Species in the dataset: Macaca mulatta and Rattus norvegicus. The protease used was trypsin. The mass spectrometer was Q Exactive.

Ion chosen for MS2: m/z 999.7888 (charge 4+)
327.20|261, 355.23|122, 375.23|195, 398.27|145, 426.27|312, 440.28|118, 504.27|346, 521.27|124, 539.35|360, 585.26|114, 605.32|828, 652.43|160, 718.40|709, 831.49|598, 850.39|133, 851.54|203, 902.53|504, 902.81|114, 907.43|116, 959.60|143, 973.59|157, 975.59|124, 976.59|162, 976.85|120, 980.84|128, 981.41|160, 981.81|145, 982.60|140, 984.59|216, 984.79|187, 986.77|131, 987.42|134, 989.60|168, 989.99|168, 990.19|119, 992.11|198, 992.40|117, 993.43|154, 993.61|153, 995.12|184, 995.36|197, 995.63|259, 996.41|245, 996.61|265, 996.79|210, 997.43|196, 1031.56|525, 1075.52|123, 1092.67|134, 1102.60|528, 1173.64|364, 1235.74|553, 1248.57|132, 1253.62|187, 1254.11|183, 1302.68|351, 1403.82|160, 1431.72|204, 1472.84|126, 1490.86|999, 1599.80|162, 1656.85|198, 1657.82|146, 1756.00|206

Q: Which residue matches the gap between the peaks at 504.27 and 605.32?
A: Measured gap 101.05 versus residue mass 101.05: a match to threonine (T).

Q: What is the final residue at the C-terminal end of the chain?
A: Arginine (R)

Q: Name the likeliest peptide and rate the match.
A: ALAAVLLQALDRPASPPAPSGSQQGPAEEAAEALLTETVR
Confidence: fairly confident

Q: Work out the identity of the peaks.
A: y3 = 375.23, y4 = 504.27, y5 = 605.32, y6 = 718.40, y7 = 831.49, y8 = 902.53, y9 = 1031.56, y10 = 1102.60, y11 = 1173.64, y12 = 1302.68, y13 = 1431.72, y15 = 1599.80, y16 = 1656.85, y25++ = 1253.62, b4 = 327.20, b5 = 426.27, b6 = 539.35, b7 = 652.43, b9 = 851.54, b12 = 1235.74, b14 = 1403.82, b15 = 1490.86, b18 = 1756.00, b15-H2O = 1472.84, a5 = 398.27, internal LLQ = 355.23, internal PASPPA = 521.27, internal PSGSQQ = 585.26

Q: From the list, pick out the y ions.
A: y3, y4, y5, y6, y7, y8, y9, y10, y11, y12, y13, y15, y16 and y25.